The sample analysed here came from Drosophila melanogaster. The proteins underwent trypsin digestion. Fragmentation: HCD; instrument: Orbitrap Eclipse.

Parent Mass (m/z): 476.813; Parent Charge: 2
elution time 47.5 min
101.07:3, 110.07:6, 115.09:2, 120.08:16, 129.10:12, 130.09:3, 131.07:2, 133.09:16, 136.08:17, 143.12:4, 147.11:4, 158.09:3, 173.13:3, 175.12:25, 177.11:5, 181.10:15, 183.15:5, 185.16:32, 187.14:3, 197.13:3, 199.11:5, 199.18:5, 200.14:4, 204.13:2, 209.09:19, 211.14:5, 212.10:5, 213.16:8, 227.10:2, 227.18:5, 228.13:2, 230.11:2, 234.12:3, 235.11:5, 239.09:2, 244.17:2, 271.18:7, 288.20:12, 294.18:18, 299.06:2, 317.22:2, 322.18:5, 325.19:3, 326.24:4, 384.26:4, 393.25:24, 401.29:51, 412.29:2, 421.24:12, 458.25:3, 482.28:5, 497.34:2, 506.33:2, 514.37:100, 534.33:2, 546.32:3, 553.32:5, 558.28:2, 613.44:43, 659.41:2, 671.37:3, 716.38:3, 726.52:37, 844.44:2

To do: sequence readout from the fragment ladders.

Precursor m/z 476.813 at 2+ works out to 951.611 Da neutral mass.

y ladder, starting at 19.018 for water plus a proton, read from the C-terminus:
y1 175.12: +156.10 = R
y2 288.20: +113.08 = L/I
y3 401.29: +113.09 = L/I
y4 514.37: +113.08 = L/I
y5 613.44: +99.07 = V
y6 726.52: +113.08 = L/I
MH+ - last y ion: 226.10 = a gap that may be E + P (this step gives no order)

Sequence with mass gaps: [226.10]LVLLLR. Any L could be I.

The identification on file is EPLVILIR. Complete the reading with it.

226.10: EP, 226.095 by calculation
Its calculated mass is 951.612 Da, and the precursor gives 951.611.

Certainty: very high, 99%
Peak identities: 158.09 is y1-NH3 | 175.12 is y1 | 183.15 is int(PL-CO) | 185.16 is int(LV-CO) | 199.11 is a2 | 199.18 is int(IL-CO) | 209.09 is b2-H2O | 211.14 is int(PL) | 213.16 is int(LV) | 227.10 is b2 | 227.18 is int(IL) | 271.18 is y2-NH3 | 288.20 is y2 | 322.18 is b3-H2O | 326.24 is int(LVI) | 384.26 is y3-NH3 | 401.29 is y3 | 412.29 is y7²⁺ | 421.24 is b4-H2O | 497.34 is y4-NH3 | 514.37 is y4 | 534.33 is b5-H2O | 613.44 is y5 | 726.52 is y6